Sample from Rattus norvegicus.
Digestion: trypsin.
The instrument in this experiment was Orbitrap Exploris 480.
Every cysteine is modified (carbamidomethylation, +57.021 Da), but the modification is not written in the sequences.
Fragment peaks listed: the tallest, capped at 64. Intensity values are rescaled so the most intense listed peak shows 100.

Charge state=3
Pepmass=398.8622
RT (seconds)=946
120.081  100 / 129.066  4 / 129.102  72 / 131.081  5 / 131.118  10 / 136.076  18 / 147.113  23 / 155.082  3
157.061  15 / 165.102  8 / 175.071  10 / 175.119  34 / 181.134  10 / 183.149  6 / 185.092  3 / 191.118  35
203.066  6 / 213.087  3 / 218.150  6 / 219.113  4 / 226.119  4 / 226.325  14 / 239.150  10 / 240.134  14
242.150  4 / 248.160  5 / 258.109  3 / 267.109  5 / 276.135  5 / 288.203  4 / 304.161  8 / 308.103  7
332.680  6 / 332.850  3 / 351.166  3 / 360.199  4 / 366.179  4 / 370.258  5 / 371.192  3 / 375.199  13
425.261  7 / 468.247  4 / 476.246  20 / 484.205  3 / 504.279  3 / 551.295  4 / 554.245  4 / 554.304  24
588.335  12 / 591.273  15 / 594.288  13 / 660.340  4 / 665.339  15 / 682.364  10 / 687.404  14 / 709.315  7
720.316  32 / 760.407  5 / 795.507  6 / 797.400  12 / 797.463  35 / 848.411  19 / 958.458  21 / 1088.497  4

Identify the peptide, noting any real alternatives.
AFQKEDTAER
Match confidence: 0.99

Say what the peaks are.
175.119 y1 +R, 304.161 y2 +E, 375.199 y3 +A, 476.246 y4 +T, 591.273 y5 +D, 720.316 y6 +E, 848.411 y7 +K, 219.113 b2 +AF, 958.458 y8-18, 351.166 b6-18^2, 191.118 a2, 120.081 immonium F

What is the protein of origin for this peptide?
Pro-MCH (Pmch, P14200), residues 47 to 56.

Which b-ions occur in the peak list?
b2.

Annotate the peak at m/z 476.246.
The peak at m/z 476.246 is y4: the last 4 residues (TAER), charge 1+.

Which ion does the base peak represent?
The signal at m/z 120.081 corresponds to immonium F, namely the immonium ion of phenylalanine.